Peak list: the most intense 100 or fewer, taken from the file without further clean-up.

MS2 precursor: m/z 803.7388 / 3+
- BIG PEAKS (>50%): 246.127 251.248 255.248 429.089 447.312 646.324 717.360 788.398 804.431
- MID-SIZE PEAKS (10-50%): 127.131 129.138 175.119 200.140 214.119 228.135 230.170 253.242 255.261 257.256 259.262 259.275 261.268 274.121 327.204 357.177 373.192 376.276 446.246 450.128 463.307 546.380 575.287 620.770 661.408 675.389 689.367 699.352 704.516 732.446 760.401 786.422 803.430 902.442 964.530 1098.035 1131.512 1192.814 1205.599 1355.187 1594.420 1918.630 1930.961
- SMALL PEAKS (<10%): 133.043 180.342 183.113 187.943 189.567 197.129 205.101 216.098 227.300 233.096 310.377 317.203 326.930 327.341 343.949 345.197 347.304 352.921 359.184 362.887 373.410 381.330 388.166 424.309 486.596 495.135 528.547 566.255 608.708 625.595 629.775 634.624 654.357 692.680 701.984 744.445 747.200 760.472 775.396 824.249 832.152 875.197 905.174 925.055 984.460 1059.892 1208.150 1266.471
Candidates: {"(tmt)-SEEAAANNDSGAVTMADVAK(tmt)": "99%"}
Modifications: a TMT 6/10/11-plex tag on the N-terminus and a TMT 6/10/11-plex tag on K20
Elemental formula: C93[13C]8H167N25[15N]2O38S
Monoisotopic mass: 2408.1895 Da
Intensity explained: 38%
Cleavages seen: 14 of 19
Protein: Monocarboxylate transporter 1 (A0A3Q2CSP5)
Position in protein: 454-473
Protein's organism: Cyprinodon variegatus
Measured neutral mass: 2408.195 Da
Order not fixed by the main ion series: N8-D9, S10-V13, T14-M15
Fragment assignments:
376.276,y1 +K(tmt)
447.312,y2 +A
546.380,y3 +V
661.408,y4 +D
732.446,y5 +A
964.530,y7 +TM
317.203,b1 +(tmt)-S
446.246,b2 +E
575.287,b3 +E
646.324,b4 +A
717.360,b5 +A
788.398,b6 +A
902.442,b7 +N
1131.512,b9 +ND
699.352,b5-H2O
689.367,a5
760.401,a6
214.119,int(AAA)
216.098,int(SGA)
228.135,int(GAV)
357.177,int(ADVA)
230.170,tag ion
127.131,tag reporter
129.138,tag reporter

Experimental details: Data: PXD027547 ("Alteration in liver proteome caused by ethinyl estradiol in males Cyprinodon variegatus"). Taxon: Cyprinodon variegatus. Conditions of this sample: run type: fraction series; material: liver; sex: male; TMT mix: 5 ethinyl estradiol 100 ng/L pools and 5 solvent control (DMSO) pools; time: 7 days exposure. The peptides come from proteins digested with trypsin. The spectra were recorded on LTQ Orbitrap Elite.